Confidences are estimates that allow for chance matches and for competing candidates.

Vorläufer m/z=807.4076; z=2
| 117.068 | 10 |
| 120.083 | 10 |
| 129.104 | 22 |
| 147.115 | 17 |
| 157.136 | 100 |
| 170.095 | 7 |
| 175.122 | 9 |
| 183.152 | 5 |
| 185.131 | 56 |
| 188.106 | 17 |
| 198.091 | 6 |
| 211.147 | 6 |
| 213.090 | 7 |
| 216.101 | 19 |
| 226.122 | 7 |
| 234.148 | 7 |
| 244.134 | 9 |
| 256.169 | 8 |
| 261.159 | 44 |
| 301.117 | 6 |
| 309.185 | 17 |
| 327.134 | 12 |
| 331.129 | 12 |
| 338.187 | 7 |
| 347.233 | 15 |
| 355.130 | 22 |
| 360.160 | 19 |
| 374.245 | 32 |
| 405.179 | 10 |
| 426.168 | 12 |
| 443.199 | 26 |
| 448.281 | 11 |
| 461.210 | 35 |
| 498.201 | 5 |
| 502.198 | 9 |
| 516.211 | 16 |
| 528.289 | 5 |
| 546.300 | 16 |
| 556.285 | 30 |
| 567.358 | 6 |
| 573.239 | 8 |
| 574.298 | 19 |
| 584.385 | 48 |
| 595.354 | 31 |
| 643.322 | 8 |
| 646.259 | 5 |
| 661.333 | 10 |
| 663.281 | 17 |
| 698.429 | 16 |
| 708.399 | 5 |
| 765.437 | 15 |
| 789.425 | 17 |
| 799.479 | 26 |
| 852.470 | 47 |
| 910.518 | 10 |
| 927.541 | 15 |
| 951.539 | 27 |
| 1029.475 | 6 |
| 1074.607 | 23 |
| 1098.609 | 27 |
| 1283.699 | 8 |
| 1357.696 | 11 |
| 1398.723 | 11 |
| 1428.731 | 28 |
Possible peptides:
1. (cam)-SADGQFVSGGSILYR [0.65]
Measured neutral mass: 1612.801 Da
Fragment matches: 175.12 [y1]; 338.19 [y2]; 765.44 [y7]; 852.47 [y8]; 951.54 [y9]; 1098.61 [y10]; 1283.70 [y12]; 1398.72 [y13]; 216.10 [b2]; 331.13 [b3]; 516.21 [b5]; 663.28 [b6]; 198.09 [b2-H2O]; 498.20 [b5-H2O]; 646.26 [b6-NH3]; 117.07 [a1]; 188.11 [a2]; 226.12 [internal VSG-H2O]; 244.13 [internal VSG]; 301.12 [internal DGQ]; 120.08 [F immonium]

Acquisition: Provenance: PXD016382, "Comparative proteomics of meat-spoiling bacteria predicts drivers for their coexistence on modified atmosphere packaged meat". Conditions of this sample: material: bacterial cells; medium: meat simulation medium; time: exponential growth phase. Peptides were generated by digestion with trypsin. Acquisition: HCD on Q Exactive HF-X.